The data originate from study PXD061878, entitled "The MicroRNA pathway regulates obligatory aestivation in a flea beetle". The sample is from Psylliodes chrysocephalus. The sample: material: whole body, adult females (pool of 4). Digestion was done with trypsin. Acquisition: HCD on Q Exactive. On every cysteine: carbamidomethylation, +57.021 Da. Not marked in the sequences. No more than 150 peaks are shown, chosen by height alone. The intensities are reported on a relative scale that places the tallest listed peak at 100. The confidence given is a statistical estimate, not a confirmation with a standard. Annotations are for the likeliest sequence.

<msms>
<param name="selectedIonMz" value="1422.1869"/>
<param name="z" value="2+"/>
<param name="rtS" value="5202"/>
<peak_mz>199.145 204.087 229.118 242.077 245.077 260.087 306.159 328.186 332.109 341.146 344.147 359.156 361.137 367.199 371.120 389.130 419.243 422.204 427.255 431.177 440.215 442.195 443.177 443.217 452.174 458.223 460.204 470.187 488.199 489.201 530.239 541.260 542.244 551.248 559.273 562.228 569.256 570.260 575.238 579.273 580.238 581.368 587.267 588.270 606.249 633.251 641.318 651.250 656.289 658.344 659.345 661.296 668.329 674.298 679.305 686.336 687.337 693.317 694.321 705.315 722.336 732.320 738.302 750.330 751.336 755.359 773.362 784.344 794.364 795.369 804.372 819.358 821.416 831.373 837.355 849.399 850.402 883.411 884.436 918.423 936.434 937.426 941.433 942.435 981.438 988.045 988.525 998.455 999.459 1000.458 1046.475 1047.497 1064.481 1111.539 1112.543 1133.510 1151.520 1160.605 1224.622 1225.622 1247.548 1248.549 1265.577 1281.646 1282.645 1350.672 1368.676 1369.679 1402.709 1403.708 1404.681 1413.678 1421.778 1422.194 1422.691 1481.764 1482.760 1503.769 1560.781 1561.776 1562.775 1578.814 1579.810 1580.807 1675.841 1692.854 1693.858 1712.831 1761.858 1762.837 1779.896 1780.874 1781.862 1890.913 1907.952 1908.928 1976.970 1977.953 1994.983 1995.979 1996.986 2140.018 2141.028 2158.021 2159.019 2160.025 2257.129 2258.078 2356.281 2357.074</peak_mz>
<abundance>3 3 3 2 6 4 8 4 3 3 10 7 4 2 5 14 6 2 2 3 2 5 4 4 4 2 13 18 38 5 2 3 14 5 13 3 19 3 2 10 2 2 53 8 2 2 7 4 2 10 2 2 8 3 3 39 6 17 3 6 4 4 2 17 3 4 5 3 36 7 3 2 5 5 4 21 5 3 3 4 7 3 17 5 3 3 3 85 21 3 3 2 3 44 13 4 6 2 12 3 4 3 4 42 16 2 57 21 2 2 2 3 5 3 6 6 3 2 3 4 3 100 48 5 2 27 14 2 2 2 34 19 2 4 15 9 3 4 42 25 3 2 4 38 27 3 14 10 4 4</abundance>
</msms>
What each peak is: 306.16 y2 +MR, 419.24 y3 +L, 579.27 y4 +C, 693.32 y5 +N, 794.36 y6 +T, 941.43 y7 +F, 998.46 y8 +G, 1111.54 y9 +L, 1224.62 y10 +L, 1281.65 y11 +G, 1368.68 y12 +S, 1481.76 y13 +I, 1578.81 y14 +P, 1692.85 y15 +N, 1779.90 y16 +S, 1907.95 y17 +Q, 1994.98 y18 +S, 2257.13 y20 +VY, 260.09 b3 +GSD, 389.13 b4 +E, 488.20 b5 +V, 587.27 b6 +V, 686.34 b7 +V, 849.40 b8 +Y, 936.43 b9 +S, 1064.48 b10 +Q, 1151.52 b11 +S, 1350.67 y12-H2O, 1561.78 y14-NH3, 1675.84 y15-NH3, 1890.91 y17-NH3, 1976.97 y18-H2O, 1977.95 y18-NH3, 2140.02 y19-H2O, 2141.03 y19-NH3, 242.08 b3-H2O, 371.12 b4-H2O, 470.19 b5-H2O, 569.26 b6-H2O, 668.33 b7-H2O, 918.42 b9-H2O, 1046.48 b10-H2O, 1133.51 b11-H2O, 1247.55 b12-H2O, 361.14 a4, 460.20 a5, 559.27 a6, 658.34 a7, 1413.68 precursor-NH3^2, 1422.19 precursor^2, 199.15 int VV, 229.12 int EV, 245.08 int DE, 328.19 int EVV, 332.11 int SDE, 344.15 int DEV, 427.26 int EVVV, 431.18 int SDEV, 443.22 int DEVV, 581.37 int PISGLL, 489.20 b5 isotope, 570.26 b6-H2O isotope, 588.27 b6 isotope, 659.35 a7 isotope, 687.34 b7 isotope, 694.32 y5 isotope, 795.37 y6 isotope, 850.40 b8 isotope, 942.44 y7 isotope, 999.46 y8 isotope, 1000.46 y8 2nd isotope, 1112.54 y9 isotope, 1225.62 y10 isotope, 1248.55 b12-H2O isotope, 1282.65 y11 isotope, 1369.68 y12 isotope, 1422.69 precursor^2 isotope, 1482.76 y13 isotope, 1562.78 y14-NH3 isotope, 1579.81 y14 isotope, 1580.81 y14 2nd isotope, 1693.86 y15 isotope, 1995.98 y18 isotope, 1996.99 y18 2nd isotope
Possible sequences:
* GSDEVVVYSQSNPISGLLGFTNCLMR - 0.99
Modified residues: only the fixed ones | Chemical formula: C122H195N33O41S2 | Mass error: -1.3 ppm | Matched intensity: 78% | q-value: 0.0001 | Taxon: Psylliodes chrysocephalus | Stretches of unproven order: G1-D3, M25-R26